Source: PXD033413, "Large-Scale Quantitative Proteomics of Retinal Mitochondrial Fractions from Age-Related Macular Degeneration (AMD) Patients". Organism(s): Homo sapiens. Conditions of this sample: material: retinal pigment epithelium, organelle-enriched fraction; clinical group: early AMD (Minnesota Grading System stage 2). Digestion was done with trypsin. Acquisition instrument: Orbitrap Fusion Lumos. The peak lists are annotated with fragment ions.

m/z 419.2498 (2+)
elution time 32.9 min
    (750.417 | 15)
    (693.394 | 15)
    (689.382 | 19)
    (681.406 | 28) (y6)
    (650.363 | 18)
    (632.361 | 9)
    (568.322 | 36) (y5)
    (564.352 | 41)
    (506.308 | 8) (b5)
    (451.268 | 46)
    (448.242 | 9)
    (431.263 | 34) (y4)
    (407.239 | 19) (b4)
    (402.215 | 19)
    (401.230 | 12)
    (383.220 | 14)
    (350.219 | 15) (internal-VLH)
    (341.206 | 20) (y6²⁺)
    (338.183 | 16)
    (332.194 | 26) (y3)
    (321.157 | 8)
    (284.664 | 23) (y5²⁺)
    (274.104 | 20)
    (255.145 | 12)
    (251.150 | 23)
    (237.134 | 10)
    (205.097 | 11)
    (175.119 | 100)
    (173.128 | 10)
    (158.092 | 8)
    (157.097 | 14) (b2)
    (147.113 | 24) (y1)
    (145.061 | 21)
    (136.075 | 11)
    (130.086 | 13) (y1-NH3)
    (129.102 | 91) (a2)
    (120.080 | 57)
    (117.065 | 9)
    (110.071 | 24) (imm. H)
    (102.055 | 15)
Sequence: GVLHVGQK - 0.99
Modified residues: none | Chemical formula: C37H64N12O10 | Error: -2.1 ppm | Explained intensity: 41% | Bond coverage: 5 of 7 | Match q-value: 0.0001 | Protein's organism: Homo sapiens | Peptide ends: one end was not made by the enzyme